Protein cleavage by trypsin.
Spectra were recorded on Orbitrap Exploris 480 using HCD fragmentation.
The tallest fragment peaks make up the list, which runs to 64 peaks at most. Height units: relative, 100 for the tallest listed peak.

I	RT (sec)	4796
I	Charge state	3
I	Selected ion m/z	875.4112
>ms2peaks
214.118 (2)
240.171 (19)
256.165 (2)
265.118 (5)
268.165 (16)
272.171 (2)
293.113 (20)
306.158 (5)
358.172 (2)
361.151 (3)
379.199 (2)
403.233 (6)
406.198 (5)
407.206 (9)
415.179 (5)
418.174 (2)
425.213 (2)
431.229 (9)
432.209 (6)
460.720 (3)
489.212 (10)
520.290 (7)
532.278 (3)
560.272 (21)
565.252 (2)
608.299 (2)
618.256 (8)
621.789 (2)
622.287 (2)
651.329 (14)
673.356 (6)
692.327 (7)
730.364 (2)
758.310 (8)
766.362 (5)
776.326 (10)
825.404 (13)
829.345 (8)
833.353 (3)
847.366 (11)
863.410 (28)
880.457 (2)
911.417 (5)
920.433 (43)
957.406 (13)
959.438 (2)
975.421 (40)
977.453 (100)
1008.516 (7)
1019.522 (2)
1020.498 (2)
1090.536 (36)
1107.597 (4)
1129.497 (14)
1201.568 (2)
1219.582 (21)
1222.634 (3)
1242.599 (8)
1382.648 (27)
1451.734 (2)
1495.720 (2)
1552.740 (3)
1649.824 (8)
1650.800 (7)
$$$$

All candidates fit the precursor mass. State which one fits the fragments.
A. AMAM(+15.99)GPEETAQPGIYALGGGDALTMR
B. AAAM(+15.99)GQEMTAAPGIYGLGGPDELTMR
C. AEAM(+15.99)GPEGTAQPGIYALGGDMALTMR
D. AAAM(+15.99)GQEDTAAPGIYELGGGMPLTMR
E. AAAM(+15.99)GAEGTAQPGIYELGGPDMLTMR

AAAM(+15.99)GAEGTAQPGIYELGGPDMLTMR, option E.

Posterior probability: 99%
Identified fragments: {"306.16": "y2", "407.21": "y3", "520.29": "y4", "651.33": "y5", "766.36": "y6", "863.41": "y7", "432.21": "y7^2", "920.43": "y8", "460.72": "y8^2", "977.45": "y9", "1090.54": "y10", "1219.58": "y11", "1382.65": "y12", "1495.72": "y13", "1552.74": "y14", "825.40": "y15^2", "214.12": "b3", "361.15": "b4", "418.17": "b5", "489.21": "b6", "618.26": "b7", "776.33": "b9", "847.37": "b10", "975.42": "b11", "1129.50": "b13", "959.44": "y9-H2O", "1201.57": "y11-H2O", "425.21": "b6-CH4SO", "758.31": "b9-H2O", "829.35": "b10-H2O", "911.42": "b11-CH4SO", "957.41": "b11-H2O", "265.12": "int. YE-CO", "268.17": "int. PGI", "293.11": "int. YE", "358.17": "int. GTAQ", "406.20": "int. IYE", "431.23": "int. PGIY", "560.27": "int. PGIYE", "673.36": "int. PGIYEL"}